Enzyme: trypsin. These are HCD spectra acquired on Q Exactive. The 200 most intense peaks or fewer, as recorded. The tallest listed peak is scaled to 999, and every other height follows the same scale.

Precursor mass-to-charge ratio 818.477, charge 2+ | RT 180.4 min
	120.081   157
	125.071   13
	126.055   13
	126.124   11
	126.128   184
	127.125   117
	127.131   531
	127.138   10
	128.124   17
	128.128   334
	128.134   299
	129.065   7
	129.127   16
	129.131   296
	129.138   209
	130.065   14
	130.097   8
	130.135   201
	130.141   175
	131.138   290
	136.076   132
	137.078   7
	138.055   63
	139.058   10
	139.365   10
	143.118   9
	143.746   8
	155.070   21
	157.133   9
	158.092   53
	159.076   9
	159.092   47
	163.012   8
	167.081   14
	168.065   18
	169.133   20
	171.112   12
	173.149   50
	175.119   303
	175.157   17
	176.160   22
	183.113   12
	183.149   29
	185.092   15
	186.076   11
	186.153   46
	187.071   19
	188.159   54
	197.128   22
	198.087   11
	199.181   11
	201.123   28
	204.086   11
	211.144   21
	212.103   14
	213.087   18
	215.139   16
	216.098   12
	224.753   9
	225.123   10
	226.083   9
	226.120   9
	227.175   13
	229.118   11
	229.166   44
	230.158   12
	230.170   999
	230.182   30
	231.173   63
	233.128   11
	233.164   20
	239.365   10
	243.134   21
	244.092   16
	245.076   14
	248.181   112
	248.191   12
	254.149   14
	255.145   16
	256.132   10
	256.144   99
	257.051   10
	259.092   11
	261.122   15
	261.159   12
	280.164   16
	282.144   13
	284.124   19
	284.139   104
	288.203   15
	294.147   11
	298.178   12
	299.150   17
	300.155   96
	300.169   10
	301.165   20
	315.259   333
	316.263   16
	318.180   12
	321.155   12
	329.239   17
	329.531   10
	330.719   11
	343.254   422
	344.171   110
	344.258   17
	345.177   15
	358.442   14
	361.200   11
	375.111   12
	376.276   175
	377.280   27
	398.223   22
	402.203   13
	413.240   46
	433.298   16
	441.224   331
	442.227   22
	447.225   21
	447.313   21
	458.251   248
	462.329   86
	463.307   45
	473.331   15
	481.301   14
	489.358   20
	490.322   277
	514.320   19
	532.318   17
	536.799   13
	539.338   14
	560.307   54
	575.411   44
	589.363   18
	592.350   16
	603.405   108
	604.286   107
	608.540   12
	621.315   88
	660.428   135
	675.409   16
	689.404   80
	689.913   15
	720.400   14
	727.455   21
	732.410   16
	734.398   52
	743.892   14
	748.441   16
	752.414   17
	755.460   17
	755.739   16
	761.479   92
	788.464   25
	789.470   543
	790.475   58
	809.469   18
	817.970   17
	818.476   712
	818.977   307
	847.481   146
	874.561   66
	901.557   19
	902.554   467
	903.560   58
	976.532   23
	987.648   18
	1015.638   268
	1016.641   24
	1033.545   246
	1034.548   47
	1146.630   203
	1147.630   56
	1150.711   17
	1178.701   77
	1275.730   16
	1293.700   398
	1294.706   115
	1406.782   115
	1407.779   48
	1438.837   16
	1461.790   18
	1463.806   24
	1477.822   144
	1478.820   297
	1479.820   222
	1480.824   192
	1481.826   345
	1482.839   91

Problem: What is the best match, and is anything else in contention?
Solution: {"(+229.16)-LFLGELIYPWR": "99%"}

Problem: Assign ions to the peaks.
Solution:
230.170,cleaved tag
818.476,prec²⁺
789.470,b5
127.131,reporter
902.554,b6
343.254,b1
1293.700,y10
128.128,reporter
315.259,a1
441.224,y3-NH3
818.977,prec²⁺ M+1
175.119,y1
128.134,reporter
129.131,reporter
131.138,reporter
490.322,b2
1015.638,b7
458.251,y3
1033.545,y8
129.138,reporter
1146.630,y9
130.135,reporter
126.128,reporter
130.141,reporter
120.081,immonium F
847.481,y6
660.428,b4
136.076,immonium Y
127.125,reporter
1294.706,y10 M+1
344.171,y2-NH3
603.405,b3
604.286,y4-NH3
284.139,internal PW
256.144,internal PW-CO
300.155,internal LGE
761.479,a5
621.315,y4
462.329,a2
1178.701,b8
874.561,a6
231.173,cleaved tag M+1
790.475,b5 M+1
903.560,b6 M+1
1147.630,y9 M+1
158.092,y1-NH3
734.398,y5
1034.548,y8 M+1
159.092,immonium W
413.240,internal LGEL
575.411,a3
1016.641,b7 M+1
976.532,y7
442.227,y3-NH3 M+1
447.225,internal FLGE
243.134,internal EL
233.164,internal FL-CO
187.071,internal GE
809.469,prec-H2O²⁺
987.648,a7
1150.711,a8
128.124,reporter
344.258,b1 M+1
129.127,reporter
316.263,a1 M+1
215.139,internal EL-CO
345.177,y2-NH3 M+1
261.122,internal YP
227.175,internal LI
282.144,internal LGE-H2O
318.180,internal FLG
261.159,internal FL
171.112,internal LG
126.124,reporter
361.200,y2
199.181,internal LI-CO
233.128,internal YP-CO
225.123,internal EL-H2O
127.138,reporter
159.076,internal GE-CO
143.118,internal LG-CO
137.078,immonium Y M+1

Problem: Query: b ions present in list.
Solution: b1, b2, b3, b4, b5, b6, b7 and b8.